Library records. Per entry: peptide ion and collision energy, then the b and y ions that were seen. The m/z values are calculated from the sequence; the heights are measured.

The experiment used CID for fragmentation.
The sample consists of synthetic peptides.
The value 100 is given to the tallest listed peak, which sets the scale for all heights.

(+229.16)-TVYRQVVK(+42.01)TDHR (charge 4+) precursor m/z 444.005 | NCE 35
156.593	16 (y2++)
175.119	9 (y1)
214.106	3 (y3++)
264.630	7 (y4++)
312.178	63 (y2)
331.218	3 (b1)
349.683	15 (y5++)
375.229	25 (b4++)
399.217	5 (y6++)
415.922	7 (b8+++)
427.205	23 (y3)
430.286	12 (b2)
439.258	19 (b5++)
449.605	4 (b9+++)
487.947	1 (b10+++)
488.793	53 (b6++)
512.780	4 (y8++)
528.253	50 (y4)
533.633	7 (b11+++)
538.327	100 (b7++)
593.350	3 (b3)
623.379	38 (b8++)
672.363	2 (y10++)
673.903	6 (b9++)
698.358	16 (y5)
731.417	35 (b10++)
797.426	1 (y6)

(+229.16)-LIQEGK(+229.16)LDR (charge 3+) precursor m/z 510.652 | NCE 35
175.119	12 (y1)
343.254	5 (b1)
409.258	26 (y5++)
456.338	6 (b2)
473.780	2 (y6++)
537.809	2 (y7++)
564.363	10 (b6++)
584.397	4 (b3)
594.351	8 (y8++)
620.905	7 (b7++)
678.419	100 (b8++)
713.440	9 (b4)

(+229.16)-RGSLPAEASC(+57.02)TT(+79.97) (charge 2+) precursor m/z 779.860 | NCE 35
301.080	2 (y2)
386.271	12 (b1)
406.253	4 (b6++)
443.293	3 (b2)
461.110	10 (y3)
470.774	50 (b7++)
506.293	25 (b8++)
530.325	10 (b3)
548.142	13 (y4)
549.809	28 (b9++)
619.179	16 (y5)
629.824	69 (b10++)
643.409	99 (b4)
680.348	25 (b11++)
740.462	100 (b5)
748.222	52 (y6)
811.499	23 (b6)
819.259	7 (y7)
916.312	60 (y8)
940.541	64 (b7)
1011.578	34 (b8)
1029.396	10 (y9)
1098.610	21 (b9)
1116.428	2 (y10)
1173.449	6 (y11)
1258.641	4 (b10)

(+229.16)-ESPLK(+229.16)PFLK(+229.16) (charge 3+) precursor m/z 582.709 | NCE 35
359.213	10 (b1)
376.276	8 (y1)
446.245	9 (b2)
489.360	7 (y2)
507.323	100 (b5++)
545.873	7 (y5++)
555.850	2 (b6++)
629.384	9 (b7++)
636.428	3 (y3)
650.941	23 (y7++)
656.382	5 (b4)
685.926	11 (b8++)
694.458	19 (y8++)
733.481	54 (y4)
1013.640	2 (b5)

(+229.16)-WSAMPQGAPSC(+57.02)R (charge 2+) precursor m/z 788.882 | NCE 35
335.150	1 (y2)
388.179	7 (y7++)
416.250	18 (b1)
502.226	15 (y9++)
503.282	18 (b2)
519.234	22 (y4)
574.319	47 (b3)
590.271	4 (y5)
647.293	12 (y6)
705.359	72 (b4)
802.412	1 (b5)
872.404	100 (y8)
930.471	10 (b6)
987.492	10 (b7)
1003.445	24 (y9)
1058.529	40 (b8)
1074.482	18 (y10)
1161.514	46 (y11)
1242.614	1 (b10)
1402.645	5 (b11)

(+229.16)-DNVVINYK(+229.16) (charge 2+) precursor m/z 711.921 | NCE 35
345.197	32 (b1)
376.276	41 (y1)
459.240	45 (b2)
539.339	45 (y2)
539.827	13 (y7++)
558.308	80 (b3)
653.382	87 (y3)
657.377	100 (b4)
766.466	95 (y4)
770.461	53 (b5)
865.534	95 (y5)
884.504	36 (b6)
964.603	27 (y6)
1047.567	28 (b7)
1078.646	48 (y7)

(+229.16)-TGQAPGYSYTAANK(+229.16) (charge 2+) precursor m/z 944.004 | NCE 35
331.218	4 (b1)
376.276	9 (y1)
388.239	7 (b2)
490.319	12 (y2)
516.298	51 (b3)
561.356	13 (y3)
587.335	50 (b4)
632.393	11 (y4)
650.840	4 (y10++)
684.388	2 (b5)
686.359	2 (y11++)
733.441	12 (y5)
741.409	5 (b6)
896.504	11 (y6)
904.473	14 (b7)
983.536	18 (y7)
991.505	8 (b8)
1146.599	6 (y8)
1154.568	6 (b9)
1203.621	6 (y9)
1255.616	8 (b10)
1300.673	100 (y10)
1326.653	9 (b11)
1371.711	19 (y11)
1397.690	9 (b12)
1499.769	2 (y12)
1511.733	10 (b13)
1556.791	9 (y13)

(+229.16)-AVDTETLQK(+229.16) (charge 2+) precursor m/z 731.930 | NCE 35
301.207	20 (b1)
376.276	23 (y1)
400.276	16 (b2)
504.334	20 (y2)
515.303	100 (b3)
616.350	9 (b4)
617.418	18 (y3)
718.466	25 (y4)
745.393	17 (b5)
846.441	13 (b6)
847.509	13 (y5)
948.556	82 (y6)
959.525	11 (b7)
1063.583	24 (y7)
1087.583	15 (b8)
1162.652	17 (y8)

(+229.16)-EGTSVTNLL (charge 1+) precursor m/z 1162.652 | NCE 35
359.213	3 (b1)
416.234	2 (b2)
517.282	8 (b3)
604.314	19 (b4)
703.382	28 (b5)
804.430	23 (b6)
918.473	66 (b7)
1031.557	100 (b8)